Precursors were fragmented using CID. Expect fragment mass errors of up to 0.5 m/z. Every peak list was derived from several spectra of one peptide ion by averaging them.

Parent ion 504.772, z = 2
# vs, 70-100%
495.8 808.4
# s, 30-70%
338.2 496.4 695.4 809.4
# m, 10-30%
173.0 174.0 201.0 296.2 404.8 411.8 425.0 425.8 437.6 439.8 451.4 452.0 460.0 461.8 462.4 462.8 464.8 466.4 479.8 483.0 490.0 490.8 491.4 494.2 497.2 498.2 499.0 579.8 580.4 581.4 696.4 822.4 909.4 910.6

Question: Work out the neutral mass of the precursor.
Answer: 1007.529 Da, from (m/z − 1.00728) × 2.

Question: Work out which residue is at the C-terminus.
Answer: Arginine, symbol R.

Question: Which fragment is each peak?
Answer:
m/z 808.4: y6
m/z 495.8: precursor-H2O(2+)
m/z 695.4: y5
m/z 809.4: y6 13C
m/z 338.2: y2
m/z 696.4: y5 13C
m/z 580.4: y4
m/z 201.0: b2
m/z 404.8: y6(2+)
m/z 173.0: a2
m/z 451.4: y3
m/z 909.4: y7
m/z 296.2: b3-H2O

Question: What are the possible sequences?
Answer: {"VTIDELYR": "almost certain"}